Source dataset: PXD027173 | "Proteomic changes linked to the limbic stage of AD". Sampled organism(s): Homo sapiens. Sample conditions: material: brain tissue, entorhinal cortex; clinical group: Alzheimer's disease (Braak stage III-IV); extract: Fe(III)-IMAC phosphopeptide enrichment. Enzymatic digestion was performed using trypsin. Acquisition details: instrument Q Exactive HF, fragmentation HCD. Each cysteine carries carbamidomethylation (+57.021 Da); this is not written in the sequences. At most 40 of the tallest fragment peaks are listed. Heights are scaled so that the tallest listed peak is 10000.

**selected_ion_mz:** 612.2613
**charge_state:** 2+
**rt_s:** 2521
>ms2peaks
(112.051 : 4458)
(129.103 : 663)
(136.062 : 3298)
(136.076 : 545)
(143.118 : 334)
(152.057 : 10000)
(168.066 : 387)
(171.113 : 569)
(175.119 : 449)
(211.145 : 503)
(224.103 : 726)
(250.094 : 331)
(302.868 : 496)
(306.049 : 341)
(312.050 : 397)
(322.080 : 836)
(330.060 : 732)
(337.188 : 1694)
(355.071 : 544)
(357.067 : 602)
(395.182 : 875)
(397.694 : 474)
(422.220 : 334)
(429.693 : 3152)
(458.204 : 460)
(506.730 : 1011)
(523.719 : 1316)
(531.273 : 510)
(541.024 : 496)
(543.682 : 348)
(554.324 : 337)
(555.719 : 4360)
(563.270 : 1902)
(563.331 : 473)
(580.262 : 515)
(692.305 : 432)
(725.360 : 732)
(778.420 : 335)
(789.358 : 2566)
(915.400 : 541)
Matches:
* IPGS[+79.9663]PPESM[+15.9949]GR (0.99)
Elemental formula: C47H79N14O20PS; Calculated mass: 1222.5053 Da; Mass error: +2.2 ppm; Share of listed intensity explained: 43%; Backbone bonds with an ion: 5 of 10; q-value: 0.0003; Protein: Rab GDP dissociation inhibitor beta (GDI2, P50395); Location: 58-68; Organism: Homo sapiens; Precursor neutral mass: 1222.508 Da
Interpreted peaks:
555.72 → y_10²⁺
429.69 → y_8-H3PO4²⁺
789.36 → y_7
563.27 → precursor-H3PO4²⁺
337.19 → b_4-H3PO4
523.72 → y_10-CH4SO²⁺
506.73 → y_10-H3PO4²⁺
395.18 → y_7²⁺
322.08 → PGS[+79.9663] internal
725.36 → y_7-CH4SO
915.40 → y_9-H3PO4
580.26 → precursor-CH4SO²⁺
211.15 → b_2
458.20 → y_9-H3PO4²⁺
175.12 → y_1
692.31 → y_6